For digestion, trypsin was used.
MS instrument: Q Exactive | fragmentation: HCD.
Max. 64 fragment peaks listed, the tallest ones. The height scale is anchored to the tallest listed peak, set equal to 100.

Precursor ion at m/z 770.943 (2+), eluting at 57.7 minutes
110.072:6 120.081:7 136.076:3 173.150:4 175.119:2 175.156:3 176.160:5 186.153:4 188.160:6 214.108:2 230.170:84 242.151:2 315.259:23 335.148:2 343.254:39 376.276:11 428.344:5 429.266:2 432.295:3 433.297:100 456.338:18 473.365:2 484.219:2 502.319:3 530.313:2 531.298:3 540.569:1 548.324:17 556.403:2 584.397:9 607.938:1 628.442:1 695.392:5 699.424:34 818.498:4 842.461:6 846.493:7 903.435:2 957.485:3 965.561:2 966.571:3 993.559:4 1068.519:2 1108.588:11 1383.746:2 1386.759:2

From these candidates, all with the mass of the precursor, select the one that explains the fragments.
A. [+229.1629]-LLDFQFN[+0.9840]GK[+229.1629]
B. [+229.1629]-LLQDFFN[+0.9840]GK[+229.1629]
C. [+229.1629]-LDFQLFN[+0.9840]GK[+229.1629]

B ([+229.1629]-LLQDFFN[+0.9840]GK[+229.1629]).

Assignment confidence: 99%
Explained peaks:
| m/z | ion |
|---|---|
| 120.081 | imm F |
| 230.170 | tag ion |
| 242.151 | internal LQ |
| 315.259 | a1 |
| 343.254 | b1 |
| 376.276 | y1 |
| 428.344 | a2 |
| 433.297 | y2 |
| 456.338 | b2 |
| 530.313 | y3-H2O |
| 531.298 | y3-NH3 |
| 548.324 | y3 |
| 556.403 | a3 |
| 584.397 | b3 |
| 695.392 | y4 |
| 699.424 | b4 |
| 818.498 | a5 |
| 842.461 | y5 |
| 846.493 | b5 |
| 957.485 | y6 |
| 965.561 | a6 |
| 993.559 | b6 |
| 1068.519 | y7-NH3 |
| 1108.588 | b7 |